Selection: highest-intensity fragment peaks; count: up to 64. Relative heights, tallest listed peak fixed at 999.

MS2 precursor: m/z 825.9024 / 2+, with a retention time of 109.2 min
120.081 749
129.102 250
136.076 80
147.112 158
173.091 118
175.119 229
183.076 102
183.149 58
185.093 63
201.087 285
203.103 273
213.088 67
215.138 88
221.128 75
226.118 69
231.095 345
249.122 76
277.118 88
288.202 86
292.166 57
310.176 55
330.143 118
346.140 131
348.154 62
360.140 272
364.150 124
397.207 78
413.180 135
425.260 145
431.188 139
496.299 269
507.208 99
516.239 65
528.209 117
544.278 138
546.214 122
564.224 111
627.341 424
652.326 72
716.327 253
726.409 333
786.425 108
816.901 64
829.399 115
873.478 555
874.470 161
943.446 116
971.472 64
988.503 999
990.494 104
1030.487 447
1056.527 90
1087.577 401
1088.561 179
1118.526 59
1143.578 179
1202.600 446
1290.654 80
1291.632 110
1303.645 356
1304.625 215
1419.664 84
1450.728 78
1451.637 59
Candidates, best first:
1. EAFTDVDFVMAHIR (0.99)
Modified residues: none; Formula: C74H111N19O22S; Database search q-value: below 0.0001; Organism: Bacillus atrophaeus; Order not shown by the fragments: E1-A2
Interpreted peaks:
- y(1), 175.119
- y(2), 288.202
- y(3), 425.260
- y(4), 496.299
- y(5), 627.341
- y(6), 726.409
- y(7), 873.478
- y(8), 988.503
- y(9), 1087.577
- y(10), 1202.600
- y(11), 1303.645
- y(11)^2, 652.326
- y(12), 1450.728
- b(2), 201.087
- b(3), 348.154
- b(5), 564.224
- y(8)-NH3, 971.472
- b(2)-H2O, 183.076
- b(3)-H2O, 330.143
- b(4)-H2O, 431.188
- b(5)-H2O, 546.214
- a(2), 173.091
- precursor-H2O^2, 816.901
- internal-FT-CO, 221.128
- internal-FT, 249.122
- internal-FTD-H2O, 346.140
- internal-FTD, 364.150
- imm. F, 120.081
Probably co-isolated: TEEFLSNIGDFSYK (2+, m/z 825.39): y(1) 147.112, b(2) 231.095, y(2) 310.176, b(3) 360.140, y(3) 397.207, b(4) 507.208, y(4) 544.278, y(6) 716.327, y(8) 943.446, y(9) 1030.487

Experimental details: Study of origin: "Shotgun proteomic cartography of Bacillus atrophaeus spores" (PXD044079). Source organism: Bacillus atrophaeus ATCC 9372. Sample conditions: strain: ATCC 9372; material: spores; extract: SDS-PAGE single band, trypsin digest. enzyme=trypsin. Run on Q Exactive HF.